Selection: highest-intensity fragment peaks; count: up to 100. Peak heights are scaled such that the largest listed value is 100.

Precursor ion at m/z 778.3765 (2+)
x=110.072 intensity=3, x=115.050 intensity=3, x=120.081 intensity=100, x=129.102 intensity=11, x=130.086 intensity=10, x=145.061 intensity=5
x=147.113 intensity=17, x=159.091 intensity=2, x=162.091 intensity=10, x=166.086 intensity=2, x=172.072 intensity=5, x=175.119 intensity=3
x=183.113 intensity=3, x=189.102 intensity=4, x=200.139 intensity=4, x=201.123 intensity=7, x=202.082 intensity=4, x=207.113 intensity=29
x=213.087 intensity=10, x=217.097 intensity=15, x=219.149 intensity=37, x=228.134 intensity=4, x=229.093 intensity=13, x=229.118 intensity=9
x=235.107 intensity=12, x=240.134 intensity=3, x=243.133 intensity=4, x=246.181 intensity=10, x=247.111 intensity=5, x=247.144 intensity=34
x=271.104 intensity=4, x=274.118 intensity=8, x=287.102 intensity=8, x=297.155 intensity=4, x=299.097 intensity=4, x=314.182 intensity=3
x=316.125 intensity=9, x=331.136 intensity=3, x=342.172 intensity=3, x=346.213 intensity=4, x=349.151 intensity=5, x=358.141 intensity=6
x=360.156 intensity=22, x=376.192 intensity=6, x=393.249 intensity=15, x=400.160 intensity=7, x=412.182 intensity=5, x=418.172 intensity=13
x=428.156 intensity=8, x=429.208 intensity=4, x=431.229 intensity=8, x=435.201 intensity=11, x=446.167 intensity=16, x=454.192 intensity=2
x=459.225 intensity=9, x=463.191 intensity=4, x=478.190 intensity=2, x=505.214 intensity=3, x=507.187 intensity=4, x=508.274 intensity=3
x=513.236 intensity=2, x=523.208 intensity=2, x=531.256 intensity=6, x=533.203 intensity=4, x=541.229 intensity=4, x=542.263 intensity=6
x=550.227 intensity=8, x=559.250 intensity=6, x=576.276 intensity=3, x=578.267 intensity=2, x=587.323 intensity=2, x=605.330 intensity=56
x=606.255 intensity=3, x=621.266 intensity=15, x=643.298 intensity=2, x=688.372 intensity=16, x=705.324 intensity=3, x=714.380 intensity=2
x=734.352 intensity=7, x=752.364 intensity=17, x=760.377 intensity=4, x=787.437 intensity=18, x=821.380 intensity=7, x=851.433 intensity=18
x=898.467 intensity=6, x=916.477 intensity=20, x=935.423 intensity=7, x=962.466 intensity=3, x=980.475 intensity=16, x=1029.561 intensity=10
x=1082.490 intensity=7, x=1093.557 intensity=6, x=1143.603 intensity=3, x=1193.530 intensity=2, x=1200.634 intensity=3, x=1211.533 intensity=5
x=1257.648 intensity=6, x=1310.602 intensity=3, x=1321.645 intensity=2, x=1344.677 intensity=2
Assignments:
147.113	y1 +K
246.181	y2 +V
393.249	y3 +F
508.274	y4 +D
605.330	y5 +P
752.364	y6 +M[Oxidation]
851.433	y7 +V
980.475	y8 +E
1093.557	y9 +L
1321.645	y12 +GGN
235.107	b2 +FS
349.151	b4 +GG
463.191	b5 +N
576.276	b6 +L
705.324	b7 +E
129.102	y1-H2O
130.086	y1-NH3
587.323	y5-H2O
734.352	y6-H2O
787.437	y7-CH4SO
916.477	y8-CH4SO
962.466	y8-H2O
1029.561	y9-CH4SO
1143.603	y10-CH4SO
1257.648	y12-CH4SO
1344.677	y13-CH4SO
217.097	b2-H2O
274.118	b3-H2O
331.136	b4-H2O
446.167	b5-NH3
559.250	b6-NH3
207.113	a2
435.201	a5
115.050	GG internal
145.061	SG internal
172.072	GN internal
200.139	NL-CO internal
201.123	EV-CO internal
202.082	SGG internal
213.087	PD internal
219.149	FV-CO internal
228.134	NL internal
229.093	GGN internal
229.118	EV internal
243.133	LE internal
247.111	VM[Oxidation] internal
247.144	FV internal
316.125	SGGN internal
360.156	PDF internal
459.225	PDFV internal
507.187	M[Oxidation]PDF internal
120.081	Imm-F
Peptide matches:
* FSGGNLEVM[Oxidation]PDFVK | almost certain, 99%
Modifications: oxidation on M9 | Chemical formula: C70H106N16O22S | Matched intensity: 73% | Bond coverage: 11 of 13 | Observed mass: 1554.738 Da

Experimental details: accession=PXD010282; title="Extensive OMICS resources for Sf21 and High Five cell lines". Organisms in this study: Spodoptera frugiperda and Trichoplusia ni. Protein digestion was performed with trypsin. Where isotope peaks gave a fragment's charge, it was converted to its singly charged m/z.